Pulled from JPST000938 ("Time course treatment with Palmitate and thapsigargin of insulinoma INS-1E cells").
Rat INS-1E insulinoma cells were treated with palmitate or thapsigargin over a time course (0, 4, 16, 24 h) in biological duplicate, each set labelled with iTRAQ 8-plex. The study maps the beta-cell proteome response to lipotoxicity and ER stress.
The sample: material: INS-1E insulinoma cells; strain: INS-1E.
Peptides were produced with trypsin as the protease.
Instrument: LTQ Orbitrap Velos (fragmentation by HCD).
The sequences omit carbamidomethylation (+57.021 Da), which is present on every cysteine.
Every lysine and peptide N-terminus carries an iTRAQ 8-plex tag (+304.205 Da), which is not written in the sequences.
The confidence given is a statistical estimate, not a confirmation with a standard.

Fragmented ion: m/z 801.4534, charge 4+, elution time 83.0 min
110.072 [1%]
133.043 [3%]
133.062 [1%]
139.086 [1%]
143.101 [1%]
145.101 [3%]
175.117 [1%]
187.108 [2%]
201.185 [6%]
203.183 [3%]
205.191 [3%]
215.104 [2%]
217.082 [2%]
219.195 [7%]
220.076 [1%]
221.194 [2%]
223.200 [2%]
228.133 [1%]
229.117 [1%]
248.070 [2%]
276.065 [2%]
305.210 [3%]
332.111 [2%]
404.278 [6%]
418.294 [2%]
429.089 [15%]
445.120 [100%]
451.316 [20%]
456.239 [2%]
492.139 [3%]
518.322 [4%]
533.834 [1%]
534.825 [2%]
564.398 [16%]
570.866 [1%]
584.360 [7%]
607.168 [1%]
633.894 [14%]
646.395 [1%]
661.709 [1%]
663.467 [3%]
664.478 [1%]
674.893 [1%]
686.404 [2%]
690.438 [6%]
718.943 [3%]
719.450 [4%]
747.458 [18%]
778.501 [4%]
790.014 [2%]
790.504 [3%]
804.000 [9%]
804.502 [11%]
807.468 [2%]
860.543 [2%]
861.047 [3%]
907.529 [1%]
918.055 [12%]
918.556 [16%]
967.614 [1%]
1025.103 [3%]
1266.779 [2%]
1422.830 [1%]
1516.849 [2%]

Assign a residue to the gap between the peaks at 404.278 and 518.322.
The spacing comes out at 114.044. That corresponds to asparagine (N), residue mass 114.043.

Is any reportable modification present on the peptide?
No, there is none to report.

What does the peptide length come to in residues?
Residues: 24.

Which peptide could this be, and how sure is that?
VNPSRLPVVIGGLLDVDCSEDVIK (0.99)

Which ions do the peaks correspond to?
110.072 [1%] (none)
133.043 [3%] (immonium C(cam))
133.062 [1%] (none)
139.086 [1%] (none)
143.101 [1%] (none)
145.101 [3%] (none)
175.117 [1%] (none)
187.108 [2%] (none)
201.185 [6%] (none)
203.183 [3%] (none)
205.191 [3%] (none)
215.104 [2%] (none)
217.082 [2%] (none)
219.195 [7%] (none)
220.076 [1%] (none)
221.194 [2%] (none)
223.200 [2%] (none)
228.133 [1%] (int IGG)
229.117 [1%] (none)
248.070 [2%] (none)
276.065 [2%] (none)
305.210 [3%] (cleaved tag)
332.111 [2%] (int SED)
404.278 [6%] (b1)
418.294 [2%] (none)
429.089 [15%] (none)
445.120 [100%] (none)
451.316 [20%] (y1)
456.239 [2%] (none)
492.139 [3%] (int DCSE)
518.322 [4%] (b2)
533.834 [1%] (none)
534.825 [2%] (b7 2+)
564.398 [16%] (y2)
570.866 [1%] (none)
584.360 [7%] (b8 2+)
607.168 [1%] (none)
633.894 [14%] (b9 2+)
646.395 [1%] (none)
661.709 [1%] (none)
663.467 [3%] (y3)
664.478 [1%] (y3 isotope)
674.893 [1%] (none)
686.404 [2%] (none)
690.438 [6%] (b10 2+)
718.943 [3%] (b11 2+)
719.450 [4%] (b11 2+ isotope)
747.458 [18%] (b12 2+)
778.501 [4%] (y4)
790.014 [2%] (none)
790.504 [3%] (none)
804.000 [9%] (b13 2+)
804.502 [11%] (b13 2+ isotope)
807.468 [2%] (none)
860.543 [2%] (b14 2+)
861.047 [3%] (b14 2+ isotope)
907.529 [1%] (y5)
918.055 [12%] (b15 2+)
918.556 [16%] (b15 2+ isotope)
967.614 [1%] (none)
1025.103 [3%] (b17 2+)
1266.779 [2%] (b9)
1422.830 [1%] (none)
1516.849 [2%] (none)

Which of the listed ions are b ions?
b1, b2, b7, b8, b9, b10, b11, b12, b13, b14, b15 and b17.

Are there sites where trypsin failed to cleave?
Yes, 1: after R5.

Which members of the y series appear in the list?
y1, y2, y3, y4 and y5.